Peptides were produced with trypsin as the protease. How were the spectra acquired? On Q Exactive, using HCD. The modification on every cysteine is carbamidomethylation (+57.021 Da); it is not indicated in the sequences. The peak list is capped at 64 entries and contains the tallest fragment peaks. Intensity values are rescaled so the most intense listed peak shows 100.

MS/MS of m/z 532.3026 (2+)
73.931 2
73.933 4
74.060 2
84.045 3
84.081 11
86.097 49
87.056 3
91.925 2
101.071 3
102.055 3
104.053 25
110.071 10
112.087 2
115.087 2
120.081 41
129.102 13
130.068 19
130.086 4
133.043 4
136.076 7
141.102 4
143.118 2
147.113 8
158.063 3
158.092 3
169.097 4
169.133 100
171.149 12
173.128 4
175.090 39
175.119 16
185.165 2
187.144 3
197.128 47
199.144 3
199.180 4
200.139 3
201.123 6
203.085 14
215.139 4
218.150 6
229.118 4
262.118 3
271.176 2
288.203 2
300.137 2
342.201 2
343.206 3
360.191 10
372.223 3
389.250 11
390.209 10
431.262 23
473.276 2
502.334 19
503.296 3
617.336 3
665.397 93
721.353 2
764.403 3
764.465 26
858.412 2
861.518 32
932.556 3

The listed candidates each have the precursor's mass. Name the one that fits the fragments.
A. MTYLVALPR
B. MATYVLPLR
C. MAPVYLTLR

Candidate C. Count of matched b and y ions: 2 for A, 6 for B and 11 for C.

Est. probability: 0.99
Peak labels: immonium T 74.060; immonium L/I 86.097; immonium M 104.053; immonium R-17 112.087; immonium Y 136.076; internal-AP-28 141.102; y1-17 158.092; internal-AP 169.097; internal-PV-28 169.133; a2 175.090; y1 175.119; internal-LT-28 187.144; internal-PV 197.128; b2 203.085; internal-LT 215.139; y2-17 271.176; y2 288.203; b3 300.137; internal-PVY 360.191; y3-17 372.223; y3 389.250; y7^2+ 431.262; internal-PVYL 473.276; y4 502.334; y5 665.397; y6 764.465; y7 861.518; y8 932.556